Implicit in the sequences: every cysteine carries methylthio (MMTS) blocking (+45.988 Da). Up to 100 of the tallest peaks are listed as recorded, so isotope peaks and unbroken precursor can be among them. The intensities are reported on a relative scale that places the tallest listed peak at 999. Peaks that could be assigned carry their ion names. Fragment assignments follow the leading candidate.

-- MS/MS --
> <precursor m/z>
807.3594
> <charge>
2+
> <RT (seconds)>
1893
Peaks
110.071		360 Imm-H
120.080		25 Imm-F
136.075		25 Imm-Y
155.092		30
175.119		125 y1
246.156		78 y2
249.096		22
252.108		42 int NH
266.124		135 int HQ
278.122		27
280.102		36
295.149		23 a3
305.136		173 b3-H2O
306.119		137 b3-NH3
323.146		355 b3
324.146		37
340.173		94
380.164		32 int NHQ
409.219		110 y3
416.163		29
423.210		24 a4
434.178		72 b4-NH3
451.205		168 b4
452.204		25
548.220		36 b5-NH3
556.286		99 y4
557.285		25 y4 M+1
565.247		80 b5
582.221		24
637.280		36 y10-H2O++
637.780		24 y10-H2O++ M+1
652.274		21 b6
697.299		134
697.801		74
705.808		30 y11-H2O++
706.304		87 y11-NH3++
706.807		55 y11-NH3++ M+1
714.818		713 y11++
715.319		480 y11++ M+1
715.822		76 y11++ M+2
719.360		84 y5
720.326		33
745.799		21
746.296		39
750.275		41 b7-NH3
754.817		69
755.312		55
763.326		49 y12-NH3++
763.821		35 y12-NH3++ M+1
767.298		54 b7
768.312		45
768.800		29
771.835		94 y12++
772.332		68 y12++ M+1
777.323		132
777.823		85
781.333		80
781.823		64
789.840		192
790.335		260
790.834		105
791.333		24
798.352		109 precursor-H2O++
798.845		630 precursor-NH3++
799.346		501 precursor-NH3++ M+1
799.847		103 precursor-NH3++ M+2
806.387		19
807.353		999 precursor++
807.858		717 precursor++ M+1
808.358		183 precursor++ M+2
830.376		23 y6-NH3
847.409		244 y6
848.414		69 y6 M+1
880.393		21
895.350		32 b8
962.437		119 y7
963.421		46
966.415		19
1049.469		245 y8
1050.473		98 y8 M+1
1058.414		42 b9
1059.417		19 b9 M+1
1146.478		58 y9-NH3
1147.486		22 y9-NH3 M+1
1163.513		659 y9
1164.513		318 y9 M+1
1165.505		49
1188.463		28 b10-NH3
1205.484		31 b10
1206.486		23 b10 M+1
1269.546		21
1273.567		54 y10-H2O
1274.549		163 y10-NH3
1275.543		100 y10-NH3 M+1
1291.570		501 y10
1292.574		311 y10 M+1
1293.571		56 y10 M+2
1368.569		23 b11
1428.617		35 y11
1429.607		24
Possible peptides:
- ANHQNSDQYFYAR (confidence 0.99)
Modified residues: none
Chemical formula: C70H96N22O23
Cleavages seen: 12 of 12
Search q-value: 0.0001
From protein: Hermansky-Pudlak syndrome 5 protein homolog (Saa4, Q7TMC3)
Location: 745-757
Residues the ladder does not order: none

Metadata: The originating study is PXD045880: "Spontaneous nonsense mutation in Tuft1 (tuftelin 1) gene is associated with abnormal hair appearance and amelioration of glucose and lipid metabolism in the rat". Origin (species): Rattus norvegicus. Sample conditions: strain: BXH6 recombinant inbred; material: liver; genotype: Tuft1 nonsense mutant. Digested with trypsin. Fragmentation was carried out by HCD, with Orbitrap Exploris 480 as the instrument.